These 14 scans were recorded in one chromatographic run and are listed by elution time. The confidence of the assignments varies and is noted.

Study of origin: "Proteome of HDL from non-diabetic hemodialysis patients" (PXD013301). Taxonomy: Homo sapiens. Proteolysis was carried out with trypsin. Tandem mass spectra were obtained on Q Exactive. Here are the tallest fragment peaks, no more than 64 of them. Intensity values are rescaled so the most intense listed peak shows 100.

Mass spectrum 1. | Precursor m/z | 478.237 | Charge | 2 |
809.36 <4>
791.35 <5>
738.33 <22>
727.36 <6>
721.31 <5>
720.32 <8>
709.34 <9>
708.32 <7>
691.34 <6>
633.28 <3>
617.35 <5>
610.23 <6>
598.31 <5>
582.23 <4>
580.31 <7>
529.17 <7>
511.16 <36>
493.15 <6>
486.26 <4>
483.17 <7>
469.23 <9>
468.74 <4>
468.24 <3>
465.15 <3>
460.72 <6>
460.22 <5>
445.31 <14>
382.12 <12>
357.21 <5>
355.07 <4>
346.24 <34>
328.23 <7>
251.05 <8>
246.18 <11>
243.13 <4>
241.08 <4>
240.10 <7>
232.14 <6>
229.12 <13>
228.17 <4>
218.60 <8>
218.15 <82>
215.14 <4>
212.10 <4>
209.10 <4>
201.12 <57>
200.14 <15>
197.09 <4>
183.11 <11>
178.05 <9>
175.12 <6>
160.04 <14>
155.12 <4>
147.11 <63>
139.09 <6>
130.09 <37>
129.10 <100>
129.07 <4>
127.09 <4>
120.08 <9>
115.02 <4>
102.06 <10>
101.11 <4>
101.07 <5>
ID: LDEEVKAK with an aluminium ion in place of three protons (+23.958 Da); the site is not settled (prob. 90%)
From protein: Solute carrier family 2, facilitated glucose transporter member 2 (SLC2A2, P11168); Neutral mass: 954.459 Da
Annotation: 147.11: y1 +K, 218.15: y2 +A, 346.24: y3 +K, 445.31: y4 +V, 598.31: y5 +E[+23.9581], 727.36: y6 +E, 229.12: b2 +LD, 511.16: b4 +EE[+23.9581], 610.23: b5 +V, 738.33: b6 +K, 809.36: b7 +A, 129.10: y1-H2O, 130.09: y1-NH3, 200.14: y2-H2O, 328.23: y3-H2O, 580.31: y5-H2O, 709.34: y6-H2O, 493.15: b4-H2O, 720.32: b6-H2O, 721.31: b6-NH3, 791.35: b7-H2O, 201.12: a2, 483.17: a4, 582.23: a5, 469.23: prec-H2O++, 228.17: internal VK, 382.12: internal EE[+23.9581]V, 101.11: K immonium, 102.06: E immonium

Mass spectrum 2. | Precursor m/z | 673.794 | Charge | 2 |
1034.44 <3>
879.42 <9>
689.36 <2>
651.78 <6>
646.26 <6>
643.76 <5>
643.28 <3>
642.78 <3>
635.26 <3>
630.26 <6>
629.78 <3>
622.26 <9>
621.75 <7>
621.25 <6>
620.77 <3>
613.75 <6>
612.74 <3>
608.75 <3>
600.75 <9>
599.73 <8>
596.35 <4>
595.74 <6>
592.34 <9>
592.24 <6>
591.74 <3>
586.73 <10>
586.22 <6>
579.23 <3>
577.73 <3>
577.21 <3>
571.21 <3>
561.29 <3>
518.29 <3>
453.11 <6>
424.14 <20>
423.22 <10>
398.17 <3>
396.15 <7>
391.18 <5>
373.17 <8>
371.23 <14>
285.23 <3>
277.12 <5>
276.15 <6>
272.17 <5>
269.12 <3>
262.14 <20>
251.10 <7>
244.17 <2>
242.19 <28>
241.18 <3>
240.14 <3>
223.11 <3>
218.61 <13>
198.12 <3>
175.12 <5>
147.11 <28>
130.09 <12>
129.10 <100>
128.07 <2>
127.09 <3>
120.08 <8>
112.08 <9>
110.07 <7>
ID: LKEFGNTLEDK, carrying an iron(III) ion in place of three protons (+52.911 Da) at an undetermined site (prob. 90%)
From protein: Apolipoprotein C-I (APOC1, P02654); Neutral mass: 1345.573 Da
Annotation: 147.11: y1 +K, 262.14: y2 +D, 391.18: y3 +E, 242.19: b2 +LK, 424.14: b3 +E[+52.9115], 571.21: b4 +F, 129.10: y1-H2O, 130.09: y1-NH3, 373.17: y3-H2O, 396.15: a3, 120.08: F immonium

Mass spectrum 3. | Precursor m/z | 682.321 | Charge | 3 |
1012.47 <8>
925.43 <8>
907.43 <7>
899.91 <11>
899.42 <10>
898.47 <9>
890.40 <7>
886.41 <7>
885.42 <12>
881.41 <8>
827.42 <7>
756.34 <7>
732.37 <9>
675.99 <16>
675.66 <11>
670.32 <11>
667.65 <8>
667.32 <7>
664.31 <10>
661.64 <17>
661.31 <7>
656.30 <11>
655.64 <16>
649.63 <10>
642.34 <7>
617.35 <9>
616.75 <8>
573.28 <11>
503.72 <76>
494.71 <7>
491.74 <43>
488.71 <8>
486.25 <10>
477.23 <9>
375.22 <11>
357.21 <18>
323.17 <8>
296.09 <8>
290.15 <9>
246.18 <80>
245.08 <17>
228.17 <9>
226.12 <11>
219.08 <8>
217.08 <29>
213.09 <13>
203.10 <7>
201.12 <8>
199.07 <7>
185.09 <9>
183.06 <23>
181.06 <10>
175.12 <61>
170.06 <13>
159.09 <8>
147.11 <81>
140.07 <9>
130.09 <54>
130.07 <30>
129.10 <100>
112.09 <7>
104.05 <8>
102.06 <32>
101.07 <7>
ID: ETEGLRQEMSKDLEEVK, carrying an aluminium ion in place of three protons (+23.958 Da) at an undetermined site (prob. 40%)
Neutral mass: 2043.941 Da
Annotation: 147.11: y1 +K, 246.18: y2 +V, 375.22: y3 +E, 756.34: y6 +DLE[+23.9581], 129.10: y1-H2O, 130.09: y1-NH3, 228.17: y2-H2O, 357.21: y3-H2O, 477.23: y8-H2O++, 899.42: y15-NH3++, 213.09: b2-H2O, 925.43: b8-H2O, 102.06: a1, 203.10: a2, 101.07: Q immonium, 104.05: M immonium, 112.09: R-NH3 immonium

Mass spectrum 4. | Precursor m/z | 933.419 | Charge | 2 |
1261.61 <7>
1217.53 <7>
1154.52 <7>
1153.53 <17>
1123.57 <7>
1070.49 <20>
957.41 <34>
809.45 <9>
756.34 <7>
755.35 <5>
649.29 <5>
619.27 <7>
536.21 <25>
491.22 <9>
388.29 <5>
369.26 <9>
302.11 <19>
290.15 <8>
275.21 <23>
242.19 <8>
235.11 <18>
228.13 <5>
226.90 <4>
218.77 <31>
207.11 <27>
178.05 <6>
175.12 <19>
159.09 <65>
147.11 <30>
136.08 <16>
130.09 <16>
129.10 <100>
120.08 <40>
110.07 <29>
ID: AYWDIM[+15.9949]ISNHQNSN[+0.9840]R (prob. 95%)
Elemental formula: C79H116N24O27S; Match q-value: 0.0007; From protein: Serum amyloid A-4 protein (SAA4, P35542); Neutral mass: 1864.823 Da
Annotation: 175.12: y1 +R, 290.15: y2 +N[+0.9840], 491.22: y4 +NS, 619.27: y5 +Q, 756.34: y6 +H, 957.41: y8 +SN, 1070.49: y9 +I, 1217.53: y10 +M[+15.9949], 235.11: b2 +AY, 536.21: b4 +WD, 649.29: b5 +I, 1153.53: y10-CH4SO, 207.11: a2, 302.11: internal WD, 110.07: H immonium, 136.08: Y immonium, 159.09: W immonium

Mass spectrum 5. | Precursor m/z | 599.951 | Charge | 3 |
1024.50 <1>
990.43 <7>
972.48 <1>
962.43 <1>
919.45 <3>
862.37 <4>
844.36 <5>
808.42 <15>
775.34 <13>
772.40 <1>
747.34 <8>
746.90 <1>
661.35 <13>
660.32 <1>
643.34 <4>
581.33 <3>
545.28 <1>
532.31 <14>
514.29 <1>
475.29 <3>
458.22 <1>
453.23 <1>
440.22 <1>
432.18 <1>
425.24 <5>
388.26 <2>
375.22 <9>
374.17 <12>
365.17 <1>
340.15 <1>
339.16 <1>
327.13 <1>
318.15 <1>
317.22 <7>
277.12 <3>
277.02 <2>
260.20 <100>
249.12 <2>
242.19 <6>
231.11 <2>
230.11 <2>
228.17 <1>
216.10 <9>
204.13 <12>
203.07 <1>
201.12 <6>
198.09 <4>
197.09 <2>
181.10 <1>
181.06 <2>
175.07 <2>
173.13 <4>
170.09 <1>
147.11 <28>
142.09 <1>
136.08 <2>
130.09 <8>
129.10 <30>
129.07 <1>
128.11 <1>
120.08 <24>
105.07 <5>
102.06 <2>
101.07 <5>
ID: DSGRD[-18.0106]YVSQFEGSALGK (prob. 70%); or D[-18.0106]SGRDYVSQFEGSALGK (prob. 10%)
Neutral mass: 1796.831 Da
Annotation, assuming the first: 147.11: y1 +K, 204.13: y2 +G, 317.22: y3 +L, 388.26: y4 +A, 475.29: y5 +S, 532.31: y6 +G, 661.35: y7 +E, 808.42: y8 +F, 203.07: b2 +DS, 775.34: b7, 862.37: b8 +S, 990.43: b9 +Q, 129.10: y1-H2O, 130.09: y1-NH3, 514.29: y6-H2O, 643.34: y7-H2O, 919.45: y9-NH3, 844.36: b8-H2O, 175.07: a2, 747.34: a7, 962.43: a9, 198.09: internal SQ-H2O, 216.10: internal SQ, 249.12: internal FE-CO, 277.12: internal FE, 101.07: Q immonium, 102.06: E immonium, 120.08: F immonium, 136.08: Y immonium

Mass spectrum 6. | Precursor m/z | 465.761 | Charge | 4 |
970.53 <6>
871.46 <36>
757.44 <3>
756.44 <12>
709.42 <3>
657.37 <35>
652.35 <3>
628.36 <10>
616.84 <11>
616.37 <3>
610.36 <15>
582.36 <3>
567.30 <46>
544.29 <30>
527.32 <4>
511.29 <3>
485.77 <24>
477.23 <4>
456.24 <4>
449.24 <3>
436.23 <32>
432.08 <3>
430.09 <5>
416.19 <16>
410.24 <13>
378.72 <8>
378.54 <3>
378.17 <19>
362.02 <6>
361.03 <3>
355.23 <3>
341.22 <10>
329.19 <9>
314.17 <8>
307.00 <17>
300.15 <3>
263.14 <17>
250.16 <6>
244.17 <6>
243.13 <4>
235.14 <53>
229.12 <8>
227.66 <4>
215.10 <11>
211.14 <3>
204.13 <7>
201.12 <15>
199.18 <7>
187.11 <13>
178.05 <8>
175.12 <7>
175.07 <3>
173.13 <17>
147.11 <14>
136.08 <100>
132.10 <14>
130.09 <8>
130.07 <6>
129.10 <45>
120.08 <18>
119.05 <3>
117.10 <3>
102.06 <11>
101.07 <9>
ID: VKDLATVYVDVLKD[-18.0106]SGR (prob. 65%); or VKDLATVYVDVLKDS[-18.0106]GR (prob. 25%)
From protein: Apolipoprotein A-I (APOA1, P02647); Neutral mass: 1859.015 Da
Annotation, assuming the first: 175.12: y1 +R, 416.19: y4 +D[-18.0106]SG, 544.29: y5 +K, 657.37: y6 +L, 329.19: y6++, 756.44: y7 +V, 378.72: y7++, 871.46: y8 +D, 436.23: y8++, 970.53: y9 +V, 485.77: y9++, 567.30: y10++ +Y, 378.54: y10+++, 616.84: y11++ +V, 527.32: b5, 628.36: b6 +T, 211.14: b2-NH3, 610.36: b6-H2O, 709.42: b7-H2O, 173.13: internal TV-CO, 187.11: internal VD-CO, 201.12: internal TV, 215.10: internal VD, 229.12: internal DL, 235.14: internal VY-CO, 263.14: internal VY, 300.15: internal DLA, 314.17: internal VDV, 378.17: internal YVD, 477.23: internal VYVD, 136.08: Y immonium

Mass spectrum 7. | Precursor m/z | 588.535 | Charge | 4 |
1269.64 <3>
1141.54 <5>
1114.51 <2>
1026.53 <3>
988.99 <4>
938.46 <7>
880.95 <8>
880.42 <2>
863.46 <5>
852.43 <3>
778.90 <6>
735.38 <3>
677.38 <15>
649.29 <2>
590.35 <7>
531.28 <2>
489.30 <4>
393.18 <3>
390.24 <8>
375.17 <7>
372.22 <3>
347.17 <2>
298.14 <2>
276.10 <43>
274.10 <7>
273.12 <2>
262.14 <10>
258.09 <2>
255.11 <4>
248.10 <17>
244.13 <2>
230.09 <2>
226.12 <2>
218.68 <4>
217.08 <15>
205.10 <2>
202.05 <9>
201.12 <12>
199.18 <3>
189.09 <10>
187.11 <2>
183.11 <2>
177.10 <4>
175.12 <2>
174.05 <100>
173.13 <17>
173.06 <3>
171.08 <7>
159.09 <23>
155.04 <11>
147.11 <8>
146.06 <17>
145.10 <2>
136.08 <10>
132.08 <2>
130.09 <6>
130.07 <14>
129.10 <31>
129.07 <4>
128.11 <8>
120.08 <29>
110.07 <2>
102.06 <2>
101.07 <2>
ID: GW[+31.9898]VTDGFSSLKDYWSTVKDK (prob. 90%)
Elemental formula: C107H155N25O35; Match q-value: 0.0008; From protein: Apolipoprotein C-III (APOC3, P02656); Neutral mass: 2350.111 Da
Annotation: 147.11: y1 +K, 262.14: y2 +D, 390.24: y3 +K, 489.30: y4 +V, 590.35: y5 +T, 677.38: y6 +S, 863.46: y7 +W, 1026.53: y8 +Y, 1141.54: y9 +D, 1269.64: y10 +K, 735.38: y12++ +SL, 778.90: y13++ +S, 852.43: y14++ +F, 880.95: y15++ +G, 938.46: y16++ +D, 988.99: y17++ +T, 276.10: b2 +GW[+31.9898], 375.17: b3 +V, 129.10: y1-H2O, 130.09: y1-NH3, 244.13: y2-H2O, 372.22: y3-H2O, 187.11: y3-NH3++, 258.09: b2-H2O, 248.10: a2, 347.17: a3, 171.08: internal ST-H2O, 173.06: internal DG, 173.13: internal VT-CO, 177.10: internal GF-CO, 183.11: internal VT-H2O, 189.09: internal ST, 201.12: internal VT, 205.10: internal GF, 217.08: internal TD, 274.10: internal TDG, 120.08: F immonium, 136.08: Y immonium, 159.09: W immonium

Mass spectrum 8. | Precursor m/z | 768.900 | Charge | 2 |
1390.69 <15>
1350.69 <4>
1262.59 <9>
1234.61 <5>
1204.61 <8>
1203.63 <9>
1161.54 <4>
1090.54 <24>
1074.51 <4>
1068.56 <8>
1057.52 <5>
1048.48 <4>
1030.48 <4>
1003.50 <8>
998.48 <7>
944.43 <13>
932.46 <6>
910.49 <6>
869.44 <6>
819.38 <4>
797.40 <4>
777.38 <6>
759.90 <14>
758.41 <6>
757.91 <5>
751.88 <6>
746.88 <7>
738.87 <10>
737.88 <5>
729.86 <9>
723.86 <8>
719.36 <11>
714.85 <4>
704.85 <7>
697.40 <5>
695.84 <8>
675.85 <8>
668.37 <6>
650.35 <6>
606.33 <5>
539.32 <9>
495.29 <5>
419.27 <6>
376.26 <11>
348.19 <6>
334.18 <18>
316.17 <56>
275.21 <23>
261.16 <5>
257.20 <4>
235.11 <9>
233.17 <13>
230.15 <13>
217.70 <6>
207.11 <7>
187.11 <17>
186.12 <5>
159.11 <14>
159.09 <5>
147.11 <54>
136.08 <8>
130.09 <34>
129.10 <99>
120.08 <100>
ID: VSFLSALEEYTKK with a sodium ion in place of a proton (+21.982 Da) (unlocalised) (prob. 90%)
From protein: Apolipoprotein A-I (APOA1, P02647); Neutral mass: 1535.785 Da
Annotation: 147.11: y1 +K, 275.21: y2 +K, 376.26: y3 +T, 539.32: y4 +Y, 668.37: y5 +E, 819.38: y6 +E[+21.9819], 932.46: y7 +L, 1003.50: y8 +A, 1090.54: y9 +S, 1203.63: y10 +L, 1350.69: y11 +F, 675.85: y11++, 719.36: y12++ +S, 187.11: b2 +VS, 334.18: b3 +F, 869.44: b8, 998.48: b9 +E, 1161.54: b10 +Y, 1262.59: b11 +T, 1390.69: b12 +K, 695.84: b12++, 129.10: y1-H2O, 130.09: y1-NH3, 257.20: y2-H2O, 650.35: y5-H2O, 316.17: b3-H2O, 159.11: a2, 759.90: prec-H2O++, 207.11: internal SF-CO, 230.15: internal TK, 233.17: internal FL-CO, 235.11: internal SF, 261.16: internal FL, 348.19: internal SFL, 120.08: F immonium, 136.08: Y immonium

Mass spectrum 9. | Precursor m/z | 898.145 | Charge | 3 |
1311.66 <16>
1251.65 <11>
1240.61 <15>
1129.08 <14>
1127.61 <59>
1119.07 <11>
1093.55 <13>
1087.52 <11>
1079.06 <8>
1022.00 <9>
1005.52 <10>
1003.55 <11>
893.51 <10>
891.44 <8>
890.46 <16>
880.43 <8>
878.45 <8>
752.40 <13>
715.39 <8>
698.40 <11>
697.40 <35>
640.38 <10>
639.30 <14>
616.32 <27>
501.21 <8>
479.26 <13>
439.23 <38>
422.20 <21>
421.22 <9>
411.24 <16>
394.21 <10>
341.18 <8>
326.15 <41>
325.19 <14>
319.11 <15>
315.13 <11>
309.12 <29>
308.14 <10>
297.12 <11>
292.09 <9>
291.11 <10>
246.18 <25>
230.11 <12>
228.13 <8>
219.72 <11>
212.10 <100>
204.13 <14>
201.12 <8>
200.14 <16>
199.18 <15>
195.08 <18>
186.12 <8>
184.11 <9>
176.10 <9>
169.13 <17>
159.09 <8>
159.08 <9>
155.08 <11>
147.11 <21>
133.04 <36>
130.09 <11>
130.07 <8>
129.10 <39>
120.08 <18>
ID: NPNLPPETVDSLK[+57.0215]NILTSNNIDVK (prob. 20%); or NPNLPPE[+57.0215]TVDSLKNILTSNNIDVK (prob. 10%); or NPNLPPETVD[+57.0215]SLKNILTSNNIDVK (prob. 10%)
Neutral mass: 2691.413 Da
Annotation, assuming the first: 147.11: y1 +K, 246.18: y2 +V, 890.46: y8, 1003.55: y9 +L, 1079.06: y19++, 1127.61: y20++ +P, 212.10: b2 +NP, 326.15: b3 +N, 439.23: b4 +L, 129.10: y1-H2O, 130.09: y1-NH3, 195.08: b2-NH3, 308.14: b3-H2O, 309.12: b3-NH3, 421.22: b4-H2O, 422.20: b4-NH3, 184.11: a2, 411.24: a4, 200.14: internal NL-CO, 201.12: internal TV, 228.13: internal NL, 325.19: internal PNL, 639.30: internal PPETVD

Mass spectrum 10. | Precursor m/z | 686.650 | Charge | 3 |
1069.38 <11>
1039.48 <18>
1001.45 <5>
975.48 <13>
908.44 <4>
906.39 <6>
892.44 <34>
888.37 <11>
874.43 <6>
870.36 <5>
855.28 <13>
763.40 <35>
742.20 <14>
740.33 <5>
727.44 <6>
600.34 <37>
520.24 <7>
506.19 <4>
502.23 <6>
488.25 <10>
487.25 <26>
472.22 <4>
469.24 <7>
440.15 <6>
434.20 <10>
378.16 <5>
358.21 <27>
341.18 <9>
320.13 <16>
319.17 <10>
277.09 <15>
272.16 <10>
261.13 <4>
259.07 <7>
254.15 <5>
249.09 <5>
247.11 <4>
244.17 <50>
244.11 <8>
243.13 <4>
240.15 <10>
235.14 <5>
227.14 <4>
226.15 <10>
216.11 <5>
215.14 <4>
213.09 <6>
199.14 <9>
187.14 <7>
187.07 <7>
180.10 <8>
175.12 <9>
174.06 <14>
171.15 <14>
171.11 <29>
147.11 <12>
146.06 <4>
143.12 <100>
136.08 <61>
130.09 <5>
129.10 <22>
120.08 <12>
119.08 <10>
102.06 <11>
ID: GITW[+31.9898]GEETLM[+15.9949]EYLENPK (prob. 85%)
Elemental formula: C90H136N20O33S; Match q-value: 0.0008; From protein: Cytochrome c (CYCS, P62894); Neutral mass: 2056.928 Da
Annotation: 147.11: y1 +K, 244.17: y2 +P, 358.21: y3 +N, 487.25: y4 +E, 600.34: y5 +L, 763.40: y6 +Y, 892.44: y7 +E, 1039.48: y8 +M[+15.9949], 520.24: y8++, 171.11: b2 +GI, 272.16: b3 +T, 906.39: b8, 129.10: y1-H2O, 130.09: y1-NH3, 226.15: y2-H2O, 227.14: y2-NH3, 341.18: y3-NH3, 469.24: y4-H2O, 874.43: y7-H2O, 975.48: y8-CH4SO, 488.25: y8-CH4SO++, 254.15: b3-H2O, 472.22: b4-H2O, 888.37: b8-H2O, 1001.45: b9-H2O, 143.12: a2, 187.07: internal GE, 187.14: internal IT-CO, 215.14: internal IT, 243.13: internal LE, 249.09: internal M[+15.9949]E-CO, 261.13: internal LM[+15.9949], 277.09: internal M[+15.9949]E, 320.13: internal TW[+31.9898], 440.15: internal M[+15.9949]EY, 506.19: internal TW[+31.9898]GE, 102.06: E immonium, 136.08: Y immonium

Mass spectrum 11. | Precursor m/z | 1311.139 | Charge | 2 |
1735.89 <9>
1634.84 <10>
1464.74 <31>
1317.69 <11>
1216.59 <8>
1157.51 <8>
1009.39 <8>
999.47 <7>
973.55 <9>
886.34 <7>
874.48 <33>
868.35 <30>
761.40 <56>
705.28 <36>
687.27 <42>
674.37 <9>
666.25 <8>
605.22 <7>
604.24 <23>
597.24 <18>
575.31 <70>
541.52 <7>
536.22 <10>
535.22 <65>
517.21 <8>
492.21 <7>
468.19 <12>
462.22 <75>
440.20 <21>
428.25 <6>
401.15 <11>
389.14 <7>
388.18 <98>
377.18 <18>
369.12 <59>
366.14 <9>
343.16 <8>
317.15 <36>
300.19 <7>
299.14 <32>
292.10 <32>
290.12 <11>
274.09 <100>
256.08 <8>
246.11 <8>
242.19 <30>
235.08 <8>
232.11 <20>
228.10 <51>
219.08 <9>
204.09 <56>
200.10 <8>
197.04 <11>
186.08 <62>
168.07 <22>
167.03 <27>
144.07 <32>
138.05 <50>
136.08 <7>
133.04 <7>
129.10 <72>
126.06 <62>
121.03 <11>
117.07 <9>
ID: [+57.0215]-STAAM[+15.9949]STYTGIFTDQVLSVLKGEE (prob. 75%)
Neutral mass: 2620.263 Da
Annotation: 462.22: y4, 575.31: y5 +L, 674.37: y6 +V, 761.40: y7 +S, 874.48: y8 +L, 973.55: y9 +V, 1317.69: y12 +TDQ, 1464.74: y13 +F, 1634.84: y15 +GI, 1735.89: y16 +T, 246.11: b2 +[+57.0215]-ST, 317.15: b3 +A, 388.18: b4 +A, 535.22: b5 +M[+15.9949], 886.34: b8 +STY, 1157.51: b11 +TGI, 228.10: b2-H2O, 299.14: b3-H2O, 517.21: b5-H2O, 604.24: b6-H2O, 705.28: b7-H2O, 868.35: b8-H2O, 117.07: a1, 219.08: internal AM[+15.9949], 235.08: internal M[+15.9949]S, 242.19: internal LK, 290.12: internal AAM[+15.9949], 300.19: internal VLS, 343.16: internal DQV, 428.25: internal QVLS, 492.21: internal FTDQ, 136.08: Y immonium

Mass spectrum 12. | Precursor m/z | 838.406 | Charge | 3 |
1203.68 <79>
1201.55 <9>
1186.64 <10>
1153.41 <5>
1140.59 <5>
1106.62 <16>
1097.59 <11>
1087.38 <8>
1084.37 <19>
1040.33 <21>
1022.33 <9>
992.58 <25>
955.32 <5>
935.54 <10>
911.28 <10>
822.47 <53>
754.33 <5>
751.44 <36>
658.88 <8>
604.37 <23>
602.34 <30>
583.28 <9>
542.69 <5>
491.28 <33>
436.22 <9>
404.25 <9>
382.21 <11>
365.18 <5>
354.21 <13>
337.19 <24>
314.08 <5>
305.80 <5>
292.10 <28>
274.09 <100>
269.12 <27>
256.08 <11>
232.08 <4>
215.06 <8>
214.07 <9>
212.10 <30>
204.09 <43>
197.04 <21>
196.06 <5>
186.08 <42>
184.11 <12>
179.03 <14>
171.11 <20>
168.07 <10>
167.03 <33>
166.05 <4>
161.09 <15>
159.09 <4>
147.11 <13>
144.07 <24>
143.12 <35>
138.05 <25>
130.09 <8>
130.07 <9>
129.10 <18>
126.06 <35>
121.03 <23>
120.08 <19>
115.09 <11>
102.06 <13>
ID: GIETGSEDLEILPNGLAFISSGLK + an iron(III) ion in place of three protons (+52.911 Da) (site open) (prob. 90%)
From protein: Serum paraoxonase/arylesterase 1 (PON1, P27169); Neutral mass: 2512.196 Da
Annotation: 147.11: y1 +K, 404.25: y4 +SGL, 491.28: y5 +S, 604.37: y6 +I, 751.44: y7 +F, 822.47: y8 +A, 992.58: y10 +GL, 1106.62: y11 +N, 1203.68: y12 +P, 602.34: y12++, 658.88: y13++ +L, 171.11: b2 +GI, 955.32: b9, 1084.37: b10 +E, 129.10: y1-H2O, 130.09: y1-NH3, 1186.64: y12-NH3, 143.12: a2, 269.12: internal PNG, 382.21: internal LPNG, 102.06: E immonium, 120.08: F immonium

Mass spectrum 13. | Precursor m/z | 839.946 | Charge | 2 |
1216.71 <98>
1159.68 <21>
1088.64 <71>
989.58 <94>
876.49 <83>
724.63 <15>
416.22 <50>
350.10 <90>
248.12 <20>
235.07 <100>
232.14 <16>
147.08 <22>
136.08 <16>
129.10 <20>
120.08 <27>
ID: M[+15.9949]SDLGAVISLLLW[+31.9898]GR (prob. 80%)
Neutral mass: 1677.877 Da
Annotation: 232.14: y2 +GR, 876.49: y7, 989.58: y8 +I, 1088.64: y9 +V, 1159.68: y10 +A, 1216.71: y11 +G, 235.07: b2 +M[+15.9949]S, 350.10: b3 +D

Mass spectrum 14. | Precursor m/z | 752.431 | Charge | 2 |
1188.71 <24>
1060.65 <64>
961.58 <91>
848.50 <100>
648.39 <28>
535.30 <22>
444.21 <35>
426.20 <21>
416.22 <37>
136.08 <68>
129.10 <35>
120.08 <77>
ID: SDLGAVISLLLW[+3.9949]GR (prob. 35%)
Neutral mass: 1502.847 Da
Annotation: 535.30: y4, 648.39: y5 +L, 848.50: y7 +SL, 961.58: y8 +I, 1060.65: y9 +V, 1188.71: y11 +GA, 444.21: b5, 426.20: b5-H2O, 416.22: a5